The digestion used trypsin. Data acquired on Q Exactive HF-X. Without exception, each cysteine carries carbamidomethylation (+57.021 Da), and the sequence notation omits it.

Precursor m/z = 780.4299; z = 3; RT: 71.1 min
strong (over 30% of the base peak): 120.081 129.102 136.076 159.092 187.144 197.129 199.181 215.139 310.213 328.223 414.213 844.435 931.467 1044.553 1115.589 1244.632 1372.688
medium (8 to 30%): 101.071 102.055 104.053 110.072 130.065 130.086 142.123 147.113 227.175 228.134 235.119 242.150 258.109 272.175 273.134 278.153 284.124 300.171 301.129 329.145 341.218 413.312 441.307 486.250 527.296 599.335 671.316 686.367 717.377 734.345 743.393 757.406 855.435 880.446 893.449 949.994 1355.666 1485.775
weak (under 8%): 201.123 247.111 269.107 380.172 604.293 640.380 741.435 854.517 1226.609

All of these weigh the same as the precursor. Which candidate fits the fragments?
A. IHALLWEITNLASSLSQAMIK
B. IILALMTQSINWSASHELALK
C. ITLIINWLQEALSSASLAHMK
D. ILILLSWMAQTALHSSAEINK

Option: C; peptide: ITLIINWLQEALSSASLAHMK. For the b and y ions, the match counts are 1 for A, 2 for B, 21 for C and 2 for D.

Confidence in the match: 0.99
Fragment ions: 101.07: imm(Q), 102.06: imm(E), 104.05: imm(M), 110.07: imm(H), 129.10: y1-H2O, 130.09: y1-NH3, 147.11: y1, 159.09: imm(W), 187.14: a2, 197.13: b2-H2O, 199.18: internal LI-CO, 201.12: internal LS, 215.14: b2, 227.18: internal LI, 228.13: internal IN, 242.15: internal LQ, 258.11: internal QE, 269.11: internal HM, 273.13: internal NW-CO, 278.15: y2, 300.17: y5++, 301.13: internal NW, 310.21: b3-H2O, 328.22: b3, 329.15: internal QEA, 341.22: internal IIN, 413.31: a4, 414.21: internal INW, 441.31: b4, 486.25: y4, 527.30: internal IINW, 599.34: y5, 686.37: y6, 743.39: y14++, 757.41: y7, 844.44: y8, 854.52: b7, 893.45: y16++, 931.47: y9, 949.99: y17++, 1044.55: y10, 1115.59: y11, 1244.63: y12, 1355.67: y13-NH3, 1372.69: y13, 1485.78: y14